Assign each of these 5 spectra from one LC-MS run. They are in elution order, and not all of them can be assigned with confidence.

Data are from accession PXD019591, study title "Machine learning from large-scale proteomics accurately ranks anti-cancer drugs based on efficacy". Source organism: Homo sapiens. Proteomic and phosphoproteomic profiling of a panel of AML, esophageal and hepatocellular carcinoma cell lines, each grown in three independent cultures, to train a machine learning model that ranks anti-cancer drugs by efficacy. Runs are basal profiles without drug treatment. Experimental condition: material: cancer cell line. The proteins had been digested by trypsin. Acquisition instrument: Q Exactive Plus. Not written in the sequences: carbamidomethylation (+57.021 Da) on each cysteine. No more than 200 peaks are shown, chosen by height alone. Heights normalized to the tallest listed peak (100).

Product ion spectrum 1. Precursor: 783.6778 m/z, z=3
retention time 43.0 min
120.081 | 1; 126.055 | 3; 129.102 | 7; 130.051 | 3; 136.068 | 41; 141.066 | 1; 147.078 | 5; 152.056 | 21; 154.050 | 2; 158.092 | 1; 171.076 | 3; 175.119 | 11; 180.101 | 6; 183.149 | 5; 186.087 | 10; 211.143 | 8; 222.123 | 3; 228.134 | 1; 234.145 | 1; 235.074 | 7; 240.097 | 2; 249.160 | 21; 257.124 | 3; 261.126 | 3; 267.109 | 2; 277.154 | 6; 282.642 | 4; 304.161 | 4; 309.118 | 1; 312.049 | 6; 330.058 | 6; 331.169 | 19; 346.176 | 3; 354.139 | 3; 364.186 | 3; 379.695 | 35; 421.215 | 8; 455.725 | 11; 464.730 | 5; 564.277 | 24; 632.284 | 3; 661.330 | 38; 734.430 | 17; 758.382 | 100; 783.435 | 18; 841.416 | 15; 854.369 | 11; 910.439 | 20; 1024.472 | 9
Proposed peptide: YLSM[+15.9949]SQGAVANANST[+79.9663]PPPYER, probability 95%
Labelled peaks: y1-NH3 at 158.092, y1 at 175.119, int. QG at 186.087, int. GAV at 228.134, int. SM[+15.9949] at 235.074, a2 at 249.160, int. QGA at 257.124, b2 at 277.154, y4++ at 282.642, y2 at 304.161, y5++ at 331.169, b3-H2O at 346.176, b3 at 364.186, y6++ at 379.695, y7-H3PO4++ at 421.215, y8-H3PO4++ at 464.730, y4 at 564.277, y5 at 661.330, y6 at 758.382, y7-H3PO4 at 841.416, b8 at 854.369, b10 at 1024.472

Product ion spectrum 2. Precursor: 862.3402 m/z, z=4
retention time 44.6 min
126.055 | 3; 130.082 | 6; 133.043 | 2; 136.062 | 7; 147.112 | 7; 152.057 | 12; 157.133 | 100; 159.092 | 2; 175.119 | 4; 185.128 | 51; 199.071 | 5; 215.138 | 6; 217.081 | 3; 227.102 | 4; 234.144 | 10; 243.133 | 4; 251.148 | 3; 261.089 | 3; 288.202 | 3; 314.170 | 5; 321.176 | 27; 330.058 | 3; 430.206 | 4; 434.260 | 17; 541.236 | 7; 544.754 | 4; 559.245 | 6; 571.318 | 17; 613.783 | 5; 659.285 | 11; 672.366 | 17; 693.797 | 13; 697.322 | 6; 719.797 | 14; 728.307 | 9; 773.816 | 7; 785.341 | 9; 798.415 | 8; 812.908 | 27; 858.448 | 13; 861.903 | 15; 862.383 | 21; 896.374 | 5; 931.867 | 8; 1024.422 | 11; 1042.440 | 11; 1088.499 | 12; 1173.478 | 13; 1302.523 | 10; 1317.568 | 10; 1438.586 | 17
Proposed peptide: ALESEGRPEEQMESDNCS[+79.9663]GGDDDWTHLSSK, probability 95% or ALESEGRPEEQMES[+79.9663]DNCSGGDDDWTHLSSK, probability 5%
The peaks do not settle the modification site.
Labelled peaks (first sequence): C(cam) immonium at 133.043, y1 at 147.112, a2 at 157.133, W immonium at 159.092, b2 at 185.128, int. ES-H2O at 199.071, int. LE-CO at 215.138, int. ES at 217.081, int. PE at 227.102, y2 at 234.144, int. LE at 243.133, int. HL at 251.148, int. ME at 261.089, b3 at 314.170, y3 at 321.176, int. SEGR at 430.206, y4 at 434.260, y9++ at 544.754, y5 at 571.318, b11++ at 613.783, y12++ at 659.285, y6 at 672.366, y13-H3PO4++ at 693.797, y14-H3PO4++ at 773.816, y7 at 858.448, y17-H3PO4++ at 931.867, y9 at 1088.499, y12 at 1317.568

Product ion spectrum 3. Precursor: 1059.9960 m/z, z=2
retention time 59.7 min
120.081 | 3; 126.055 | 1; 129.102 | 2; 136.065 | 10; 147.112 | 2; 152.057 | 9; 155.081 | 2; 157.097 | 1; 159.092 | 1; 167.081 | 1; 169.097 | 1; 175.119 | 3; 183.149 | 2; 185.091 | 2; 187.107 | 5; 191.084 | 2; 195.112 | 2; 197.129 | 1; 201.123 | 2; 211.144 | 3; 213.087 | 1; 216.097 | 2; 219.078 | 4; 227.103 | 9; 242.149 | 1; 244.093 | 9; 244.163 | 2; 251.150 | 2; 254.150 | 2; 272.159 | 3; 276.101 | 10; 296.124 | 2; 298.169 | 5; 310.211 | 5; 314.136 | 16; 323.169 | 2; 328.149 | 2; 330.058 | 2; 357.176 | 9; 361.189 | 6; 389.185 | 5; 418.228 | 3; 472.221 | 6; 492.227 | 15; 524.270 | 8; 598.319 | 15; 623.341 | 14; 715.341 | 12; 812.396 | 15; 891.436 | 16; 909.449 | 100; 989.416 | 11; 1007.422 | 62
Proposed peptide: SMGLTPESPIVPPPMS[+79.9663]PSSK, probability 85%
Labelled peaks: y1-H2O at 129.102, y1 at 147.112, int. SP-CO at 157.097, int. SP-H2O at 167.081, int. PI-CO at 183.149, int. SP at 185.091, a2 at 191.084, int. PP at 195.112, int. VP at 197.129, int. PI at 211.144, b2 at 219.078, int. PE at 227.103, int. GLT-H2O at 254.150, int. GLT at 272.159, b3 at 276.101, int. PES-H2O at 296.124, int. PIV at 310.211, int. PES at 314.136, int. TPE at 328.149, a4 at 361.189, b4 at 389.185, y4 at 418.228, b5-H2O at 472.221, int. PESPI at 524.270, int. PESPIV at 623.341, y7-H3PO4 at 715.341, y8-H3PO4 at 812.396, y9-H3PO4 at 909.449, y9-H2O at 989.416, y9 at 1007.422

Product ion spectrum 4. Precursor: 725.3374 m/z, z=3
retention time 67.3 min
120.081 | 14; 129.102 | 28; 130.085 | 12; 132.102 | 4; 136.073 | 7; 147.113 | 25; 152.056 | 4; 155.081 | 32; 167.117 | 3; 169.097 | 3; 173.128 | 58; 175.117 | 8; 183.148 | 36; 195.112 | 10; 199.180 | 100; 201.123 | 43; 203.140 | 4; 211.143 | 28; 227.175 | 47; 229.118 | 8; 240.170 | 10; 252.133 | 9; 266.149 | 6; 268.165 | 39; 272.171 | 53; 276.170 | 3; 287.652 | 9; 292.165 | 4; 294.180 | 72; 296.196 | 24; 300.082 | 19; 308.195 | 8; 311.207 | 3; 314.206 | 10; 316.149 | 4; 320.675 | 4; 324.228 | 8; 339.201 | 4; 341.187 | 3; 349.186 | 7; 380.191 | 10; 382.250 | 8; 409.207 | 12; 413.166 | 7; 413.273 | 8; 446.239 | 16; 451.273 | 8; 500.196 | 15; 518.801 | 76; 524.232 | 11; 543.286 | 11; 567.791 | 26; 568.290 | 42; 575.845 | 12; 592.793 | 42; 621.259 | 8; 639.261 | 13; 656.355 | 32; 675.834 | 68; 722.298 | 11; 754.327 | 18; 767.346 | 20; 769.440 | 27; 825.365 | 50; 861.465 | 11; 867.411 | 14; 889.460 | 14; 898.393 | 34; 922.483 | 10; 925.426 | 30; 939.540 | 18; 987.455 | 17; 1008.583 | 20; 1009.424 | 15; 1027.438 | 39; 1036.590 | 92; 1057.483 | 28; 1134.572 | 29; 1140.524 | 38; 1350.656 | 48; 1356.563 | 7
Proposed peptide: ILSLDS[+79.9663]DPLLEMKDDDFK, probability 98%
Labelled peaks: F immonium at 120.081, y1-H2O at 129.102, y1-NH3 at 130.085, y1 at 147.113, a2 at 199.180, b2 at 227.175, y2-H2O at 276.170, y2 at 294.180, b3-H2O at 296.196, b3 at 314.206, int. SLD at 316.149, int. PLL at 324.228, y3 at 409.207, y4 at 524.232, y5 at 639.261, y11++ at 675.834, y14-H3PO4++ at 825.365, y7 at 898.393, y16-H3PO4++ at 925.426, y8-H2O at 1009.424, y8 at 1027.438, y9 at 1140.524, y11 at 1350.656

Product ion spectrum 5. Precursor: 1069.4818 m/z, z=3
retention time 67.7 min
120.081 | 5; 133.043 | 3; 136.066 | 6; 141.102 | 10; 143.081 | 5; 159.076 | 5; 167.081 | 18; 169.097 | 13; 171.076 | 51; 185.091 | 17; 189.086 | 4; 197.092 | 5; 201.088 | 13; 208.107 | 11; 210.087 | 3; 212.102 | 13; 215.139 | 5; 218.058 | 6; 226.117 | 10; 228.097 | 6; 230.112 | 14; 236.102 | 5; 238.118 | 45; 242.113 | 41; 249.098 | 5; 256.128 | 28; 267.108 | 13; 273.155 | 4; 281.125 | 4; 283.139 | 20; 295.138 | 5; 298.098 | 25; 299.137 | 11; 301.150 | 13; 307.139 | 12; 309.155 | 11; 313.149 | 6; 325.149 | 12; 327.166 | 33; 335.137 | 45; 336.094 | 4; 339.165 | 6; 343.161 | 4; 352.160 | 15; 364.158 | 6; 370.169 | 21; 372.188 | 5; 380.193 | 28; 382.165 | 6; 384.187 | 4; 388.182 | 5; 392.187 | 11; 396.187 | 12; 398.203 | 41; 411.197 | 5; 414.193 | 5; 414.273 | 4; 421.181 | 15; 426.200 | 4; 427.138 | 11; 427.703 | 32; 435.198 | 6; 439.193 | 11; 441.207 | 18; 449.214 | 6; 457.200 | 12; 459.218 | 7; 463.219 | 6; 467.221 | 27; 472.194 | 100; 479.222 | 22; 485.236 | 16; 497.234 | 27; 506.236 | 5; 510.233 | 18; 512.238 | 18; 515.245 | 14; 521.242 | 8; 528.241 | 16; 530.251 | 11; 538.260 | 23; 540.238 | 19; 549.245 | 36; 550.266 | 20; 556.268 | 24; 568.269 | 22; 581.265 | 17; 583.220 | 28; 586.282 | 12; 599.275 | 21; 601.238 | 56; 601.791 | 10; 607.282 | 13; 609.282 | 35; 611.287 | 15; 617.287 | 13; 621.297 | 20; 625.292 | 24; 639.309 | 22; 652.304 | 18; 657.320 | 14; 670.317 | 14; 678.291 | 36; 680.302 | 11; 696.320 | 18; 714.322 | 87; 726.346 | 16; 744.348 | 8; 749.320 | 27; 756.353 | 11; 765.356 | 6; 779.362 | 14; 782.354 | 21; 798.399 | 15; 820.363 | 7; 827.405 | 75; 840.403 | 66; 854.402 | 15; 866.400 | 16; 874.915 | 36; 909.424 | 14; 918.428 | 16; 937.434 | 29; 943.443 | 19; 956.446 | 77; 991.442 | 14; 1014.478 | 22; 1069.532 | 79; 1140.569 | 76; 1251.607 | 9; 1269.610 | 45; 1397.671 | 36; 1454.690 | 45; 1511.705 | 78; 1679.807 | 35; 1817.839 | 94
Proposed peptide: STAPSAAASASASAAASS[+79.9663]PAGGGAEALELLEHCGV, probability 75% or STAPSAAASAS[+79.9663]ASAAASSPAGGGAEALELLEHCGV, probability 10% or STAPSAAASASAS[+79.9663]AAASSPAGGGAEALELLEHCGV, probability 5%
The peaks do not settle the modification site.
Labelled peaks (first sequence): C(cam) immonium at 133.043, int. AP-CO at 141.102, int. AA at 143.081, int. SA at 159.076, int. PS-H2O at 167.081, int. AP at 169.097, b2-H2O at 171.076, int. PS at 185.091, b2 at 189.086, int. AE at 201.088, int. SAA-H2O at 212.102, int. CG at 218.058, int. PAG at 226.117, int. SAA at 230.112, int. APS-H2O at 238.118, b3-H2O at 242.113, int. EH-H2O at 249.098, int. APS at 256.128, int. EH at 267.108, int. PAGG at 283.139, int. HC at 298.098, int. SAAA at 301.150, int. APSA at 327.166, y3 at 335.137, int. S[+79.9663]PA at 336.094, b4-H2O at 339.165, int. LEH at 380.193, int. PSAAA at 398.203, int. PAGGGA at 411.197, b5-H2O at 426.200, int. EHC at 427.138, y4 at 472.194, int. PSAAAS at 485.236, b6-H2O at 497.234, b6 at 515.245, b7-H2O at 568.269, b7 at 586.282, y5 at 601.238, b8-H2O at 639.309, b8 at 657.320, y6 at 714.322, b9-H2O at 726.346, b9 at 744.348, y15++ at 756.353, y7 at 827.405, y17++ at 840.403, y18-H3PO4++ at 874.915, y19-H3PO4++ at 918.428, y8 at 956.446, y10 at 1140.569, y11-H2O at 1251.607, y11 at 1269.610, y13 at 1397.671, y14 at 1454.690, y15 at 1511.705, y17 at 1679.807